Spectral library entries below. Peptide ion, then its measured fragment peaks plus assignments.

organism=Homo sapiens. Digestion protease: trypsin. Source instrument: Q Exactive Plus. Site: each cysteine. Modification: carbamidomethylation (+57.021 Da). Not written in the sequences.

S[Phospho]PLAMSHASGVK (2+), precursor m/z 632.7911
    130.086, 0.08 = y_1-17
    136.062, 0.25
    139.086, 0.09
    147.113, 0.10 = y_1
    152.056, 0.17
    157.097, 0.03 = int(GV)
    167.081, 0.06 = b_2-98
    175.119, 0.02
    181.133, 0.02
    209.128, 0.02
    211.144, 0.02 = int(PL)
    226.118, 0.02
    252.170, 0.10
    262.154, 0.02
    280.165, 1.00 = b_3-98
    351.202, 0.13 = b_4-98
    378.140, 0.16 = b_3
    390.233, 0.06 = y_4
    461.269, 0.06 = y_5
    549.291, 0.06 = y_11(2+)
    574.794, 0.09
    583.802, 0.38 = precursor-98(2+)
    598.332, 0.11 = y_6
    685.362, 0.21 = y_7
    741.334, 0.13
    816.400, 0.34 = y_8
    887.438, 0.90 = y_9
    1000.521, 0.11 = y_10
P(correct): 0.99

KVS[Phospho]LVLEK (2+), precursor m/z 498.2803
    129.102, 1.00 = y_1-18
    130.084, 0.28 = y_1-17
    136.061, 0.09
    147.113, 0.43 = y_1
    152.056, 0.15
    164.092, 0.06
    175.119, 0.11
    183.149, 0.12
    200.175, 0.03 = a_2
    211.144, 0.07 = b_2-17
    228.169, 0.11 = b_2
    240.133, 0.10
    243.132, 0.03 = int(LE)
    258.144, 0.30 = y_2-18
    276.154, 0.17 = y_2
    282.181, 0.18
    297.190, 0.04 = b_3-98
    365.253, 0.08
    380.155, 0.04 = int(VS[Phospho]L)
    389.239, 0.28 = y_3
    393.250, 0.09
    395.265, 0.08
    440.778, 0.49
    449.292, 1.00 = precursor-98(2+)
    481.346, 0.06
    488.307, 0.07 = y_4
    489.767, 0.11 = precursor-17(2+)
    494.332, 0.10
    509.345, 0.23 = b_5-98
    601.391, 0.08 = y_5
    622.427, 0.16 = b_6-98
    623.378, 0.08
    670.413, 0.52 = y_6-98
    751.473, 0.23 = b_7-98
    769.481, 0.60 = y_7-98
P(correct): 0.99

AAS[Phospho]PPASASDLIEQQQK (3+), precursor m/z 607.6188
    130.085, 0.10 = y_1-17
    136.063, 0.21
    139.086, 0.03
    147.112, 0.13 = y_1
    152.056, 0.43
    159.077, 0.04 = int(AS)
    167.074, 0.09
    172.070, 0.07
    175.118, 0.04
    197.128, 0.08
    199.180, 0.06 = int(LI-28)
    201.122, 0.03
    203.066, 0.05 = int(SD)
    212.102, 0.07 = b_3-98
    215.137, 0.06
    225.042, 0.11
    227.176, 0.03 = int(LI)
    240.098, 0.26
    258.144, 0.13 = y_2-17
    264.134, 0.20
    266.150, 0.04 = y_4(2+)
    271.139, 0.16
    275.170, 0.17 = y_2
    295.103, 0.04
    309.155, 0.06 = b_4-98
    310.077, 0.04 = b_3
    316.148, 0.04 = int(SDL)
    330.060, 0.03
    334.626, 0.04
    335.170, 0.16
    351.128, 0.06
    353.182, 0.04 = int(PPAS)
    358.143, 0.05
    368.156, 0.16
    371.190, 0.06 = int(IEQ)
    386.203, 0.21 = y_3-17
    404.190, 0.04
    406.207, 0.06 = b_5-98
    408.231, 0.04
    424.209, 0.12
    449.254, 0.04
    477.245, 0.19 = b_6-98
    489.276, 0.13
    514.261, 0.21 = y_4-17
    531.288, 0.21 = y_4
    536.323, 0.27
    546.265, 0.21
    564.279, 0.32 = b_7-98
    617.305, 0.08
    626.277, 0.41
    635.314, 0.25 = b_8-98
    642.316, 0.36 = y_5-18
    644.235, 0.07 = b_7-18
    660.330, 1.00 = y_5
    677.289, 0.08
    695.297, 0.37
    715.917, 0.16
    749.433, 0.39
    756.391, 0.15 = y_14(2+)
    771.432, 0.14
    773.414, 0.79 = y_6
    837.372, 0.23 = b_10-98
    935.347, 0.19 = b_10
    950.463, 0.39 = b_11-98
P(correct): 0.99